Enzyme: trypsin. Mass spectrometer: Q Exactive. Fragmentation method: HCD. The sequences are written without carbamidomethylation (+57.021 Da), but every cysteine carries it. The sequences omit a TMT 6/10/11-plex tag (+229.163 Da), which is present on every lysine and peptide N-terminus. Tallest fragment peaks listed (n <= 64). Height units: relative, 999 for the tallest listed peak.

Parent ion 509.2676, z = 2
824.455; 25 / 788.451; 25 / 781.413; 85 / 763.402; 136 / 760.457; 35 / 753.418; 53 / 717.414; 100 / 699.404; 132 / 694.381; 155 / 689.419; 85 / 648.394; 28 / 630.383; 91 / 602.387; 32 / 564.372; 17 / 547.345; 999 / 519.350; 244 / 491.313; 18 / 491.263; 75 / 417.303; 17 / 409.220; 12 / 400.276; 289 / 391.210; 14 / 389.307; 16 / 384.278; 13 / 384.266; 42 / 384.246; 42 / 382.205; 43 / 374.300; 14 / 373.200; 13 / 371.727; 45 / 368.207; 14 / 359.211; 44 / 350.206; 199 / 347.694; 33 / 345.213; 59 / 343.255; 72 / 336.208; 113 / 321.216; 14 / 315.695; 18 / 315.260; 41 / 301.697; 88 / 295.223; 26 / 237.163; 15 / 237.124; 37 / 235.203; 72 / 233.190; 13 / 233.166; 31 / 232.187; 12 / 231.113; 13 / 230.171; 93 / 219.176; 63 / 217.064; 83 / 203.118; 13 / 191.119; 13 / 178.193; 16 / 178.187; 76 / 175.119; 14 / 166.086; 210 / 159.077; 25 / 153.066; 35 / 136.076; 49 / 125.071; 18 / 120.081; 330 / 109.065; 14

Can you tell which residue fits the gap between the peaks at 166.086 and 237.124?
The observed gap, 71.038, agrees with the residue mass of alanine (A), 71.037.

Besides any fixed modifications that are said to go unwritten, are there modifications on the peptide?
Yes, the peptide is modified: oxidation on M4.

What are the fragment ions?
y1 166.09
y2 237.12
b1 343.26
b2 400.28
b3 547.35
b4 694.38
b5 781.41
b4-CH4SO 630.38
b5-CH4SO 717.41
b5-H2O 763.40
b6-CH4SO 788.45
a1 315.26
a3 519.35
a5 753.42
int. SA 159.08
immonium F 120.08
intact tag 230.17

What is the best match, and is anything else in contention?
1. LGFM(+15.99)SAF (prob. 99%)

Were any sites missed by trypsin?
There are none.

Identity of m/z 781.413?
m/z 781.413, ion b5, the first 5 residues (LGFMS), charge 1+.

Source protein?
Dihydrolipoyllysine-residue succinyltransferase component of 2-oxoglutarate dehydrogenase complex, mitochondrial (DLST, P36957), residues 278 to 284.